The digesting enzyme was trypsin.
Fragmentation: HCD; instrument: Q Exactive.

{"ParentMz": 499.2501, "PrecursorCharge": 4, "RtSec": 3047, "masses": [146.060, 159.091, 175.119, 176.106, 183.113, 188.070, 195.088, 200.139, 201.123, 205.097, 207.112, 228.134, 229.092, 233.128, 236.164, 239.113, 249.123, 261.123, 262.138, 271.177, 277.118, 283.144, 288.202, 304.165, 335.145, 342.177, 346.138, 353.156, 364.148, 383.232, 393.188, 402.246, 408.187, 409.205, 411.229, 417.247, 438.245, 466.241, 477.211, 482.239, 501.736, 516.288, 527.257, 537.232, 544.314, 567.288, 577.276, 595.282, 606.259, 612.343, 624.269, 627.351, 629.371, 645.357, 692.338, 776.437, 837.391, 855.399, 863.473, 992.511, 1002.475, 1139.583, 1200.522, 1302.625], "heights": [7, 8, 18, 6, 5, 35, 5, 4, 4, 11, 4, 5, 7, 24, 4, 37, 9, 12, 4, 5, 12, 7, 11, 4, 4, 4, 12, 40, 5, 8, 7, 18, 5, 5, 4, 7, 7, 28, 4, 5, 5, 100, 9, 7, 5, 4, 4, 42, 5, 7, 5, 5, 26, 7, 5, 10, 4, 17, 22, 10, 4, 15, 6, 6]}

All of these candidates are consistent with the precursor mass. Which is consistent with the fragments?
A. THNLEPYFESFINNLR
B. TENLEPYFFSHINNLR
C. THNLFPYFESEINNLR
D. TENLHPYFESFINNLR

The answer is THNLEPYFESFINNLR, option A. Matches (b and y ions) = 17 for A, 5 for B, 8 for C and 15 for D.

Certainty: 99%
Assigned peaks: 175.119 = y1, 288.202 = y2, 402.246 = y3, 516.288 = y4, 629.371 = y5, 776.437 = y6, 863.473 = y7, 992.511 = y8, 1139.583 = y9, 239.113 = b2, 353.156 = b3, 466.241 = b4, 595.282 = b5, 692.338 = b6, 855.399 = b7, 1002.475 = b8, 501.736 = b8^2+, 271.177 = y2-NH3, 612.343 = y5-NH3, 335.145 = b3-H2O, 577.276 = b5-H2O, 837.391 = b7-H2O, 1200.522 = b10-H2O, 438.245 = a4, 567.288 = a5, 200.139 = int(NL-CO), 228.134 = int(NL), 229.092 = int(NN), 233.128 = int(PY-CO), 249.123 = int(FE-CO), 261.123 = int(PY), 277.118 = int(FE), 342.177 = int(INN), 346.138 = int(FES-H2O), 364.148 = int(FES), 537.232 = int(EPYF), 624.269 = int(PYFES)